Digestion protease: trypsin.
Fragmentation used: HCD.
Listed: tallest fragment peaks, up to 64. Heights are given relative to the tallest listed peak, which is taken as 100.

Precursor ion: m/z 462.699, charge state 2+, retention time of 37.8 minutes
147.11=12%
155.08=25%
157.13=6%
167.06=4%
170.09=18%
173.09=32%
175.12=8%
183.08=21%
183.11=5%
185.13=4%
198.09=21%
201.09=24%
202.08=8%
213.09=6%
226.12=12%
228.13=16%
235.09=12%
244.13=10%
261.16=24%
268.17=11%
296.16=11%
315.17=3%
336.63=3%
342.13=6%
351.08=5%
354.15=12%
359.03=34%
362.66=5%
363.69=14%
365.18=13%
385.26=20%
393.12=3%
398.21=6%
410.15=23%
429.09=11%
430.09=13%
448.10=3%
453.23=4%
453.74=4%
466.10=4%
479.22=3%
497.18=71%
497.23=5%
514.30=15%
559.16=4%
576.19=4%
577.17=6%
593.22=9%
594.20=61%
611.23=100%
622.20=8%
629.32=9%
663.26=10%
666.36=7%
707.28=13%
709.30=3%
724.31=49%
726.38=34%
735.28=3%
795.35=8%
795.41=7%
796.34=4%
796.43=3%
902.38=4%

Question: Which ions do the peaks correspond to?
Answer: 147.11 y1 +K | 261.16 y2 +N | 410.15 y3 +C(+45.99) | 497.18 y4 +S | 611.23 y5 +N | 724.31 y6 +L | 362.66 y6^2 | 795.35 y7 +A | 201.09 b2 +EA | 244.13 y2-NH3 | 393.12 y3-NH3 | 593.22 y5-H2O | 594.20 y5-NH3 | 707.28 y6-NH3 | 354.15 y6-NH3^2 | 183.08 b2-H2O | 296.16 b3-H2O | 497.23 b5-H2O | 173.09 a2 | 157.13 AL-CO internal | 185.13 AL internal | 202.08 NS internal | 228.13 LN internal | 315.17 LNS internal | 351.08 NSC(+45.99) internal

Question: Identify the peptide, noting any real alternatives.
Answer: EALNSC(+45.99)NK, 0.99

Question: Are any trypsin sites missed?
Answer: No site was missed.

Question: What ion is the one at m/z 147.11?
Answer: m/z 147.11 corresponds to y1, i.e. the last residue (K), charge 1+.

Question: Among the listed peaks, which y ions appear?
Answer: y1, y2, y3, y4, y5, y6 and y7.

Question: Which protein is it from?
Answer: Nucleolin (Ncl, P09405), residues 539 to 546.